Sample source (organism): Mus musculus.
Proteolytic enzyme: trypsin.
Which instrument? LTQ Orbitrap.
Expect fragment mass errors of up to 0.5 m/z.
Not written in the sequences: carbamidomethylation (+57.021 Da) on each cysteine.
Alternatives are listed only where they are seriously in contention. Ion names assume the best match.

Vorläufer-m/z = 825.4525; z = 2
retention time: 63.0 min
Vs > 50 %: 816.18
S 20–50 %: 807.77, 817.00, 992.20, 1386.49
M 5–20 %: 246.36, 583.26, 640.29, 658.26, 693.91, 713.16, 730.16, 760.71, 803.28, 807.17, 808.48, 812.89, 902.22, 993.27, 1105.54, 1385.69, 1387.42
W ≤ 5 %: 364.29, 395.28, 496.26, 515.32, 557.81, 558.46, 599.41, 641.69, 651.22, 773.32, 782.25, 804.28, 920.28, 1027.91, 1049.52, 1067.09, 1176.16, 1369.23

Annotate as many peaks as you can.
ion	m/z
y4	496.26
y5	583.26
y6	730.16
y8	992.20
y9	1105.54
y12	1386.49
y12++	693.91
y13++	760.71
b6	658.26
b8	920.28
y6-NH3	713.16
b6-H2O	640.29
b7-H2O	803.28
b8-H2O	902.22
b9-H2O	1049.52
precursor-H2O++	816.18
y8 iso1	993.27
y12 iso1	1387.42

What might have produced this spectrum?
* EK[+6.0201]PLALYVFSNNDK[+6.0201] (0.99)

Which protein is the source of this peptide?
Aldehyde dehydrogenase, dimeric NADP-preferring (Aldh3a1, P47739), residues 359 to 372.

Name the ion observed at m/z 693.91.
What appears at m/z 693.91 is y12++, namely the last 12 residues (PLALYVFSNNDK), charge 2+.

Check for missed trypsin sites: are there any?
None.

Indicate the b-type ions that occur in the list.
b6 and b8.